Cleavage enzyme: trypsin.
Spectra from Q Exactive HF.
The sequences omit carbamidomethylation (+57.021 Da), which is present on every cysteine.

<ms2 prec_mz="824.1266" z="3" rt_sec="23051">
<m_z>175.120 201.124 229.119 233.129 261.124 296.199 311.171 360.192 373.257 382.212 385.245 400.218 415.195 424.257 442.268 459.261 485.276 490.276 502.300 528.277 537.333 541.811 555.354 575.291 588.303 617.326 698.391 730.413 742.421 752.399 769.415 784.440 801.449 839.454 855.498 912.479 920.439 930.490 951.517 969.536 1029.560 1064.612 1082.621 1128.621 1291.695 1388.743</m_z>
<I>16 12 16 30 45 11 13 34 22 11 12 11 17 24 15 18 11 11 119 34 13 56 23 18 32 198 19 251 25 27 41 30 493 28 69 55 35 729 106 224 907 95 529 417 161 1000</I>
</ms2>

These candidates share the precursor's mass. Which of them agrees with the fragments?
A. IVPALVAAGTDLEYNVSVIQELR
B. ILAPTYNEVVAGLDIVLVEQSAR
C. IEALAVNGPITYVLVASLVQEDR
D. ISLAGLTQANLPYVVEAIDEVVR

Option: D; peptide: ISLAGLTQANLPYVVEAIDEVVR. How many b and y ions does each candidate match? 1 for A, 1 for B, 1 for C and 18 for D.

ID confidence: 99%
Peak labels: 1388.743 = y12, 1029.560 = y9, 930.490 = y8, 1082.621 = b11, 801.449 = y7, 1128.621 = y10, 730.413 = y6, 969.536 = b10, 617.326 = y5, 1291.695 = y11, 502.300 = y4, 951.517 = b10-H2O, 1064.612 = b11-H2O, 855.498 = b9, 912.479 = y8-H2O, 261.124 = internal PY, 360.192 = internal PYV, 588.303 = internal PYVVE, 233.129 = internal PY-CO, 742.421 = y13-H2O++, 424.257 = b5-H2O, 555.354 = b6, 373.257 = y3, 459.261 = internal PYVV, 415.195 = internal TQAN, 229.119 = internal VE, 175.120 = y1, 442.268 = b5, 201.124 = b2, 385.245 = b4, 296.199 = b3-H2O, 485.276 = y4-NH3, 400.218 = internal GLTQ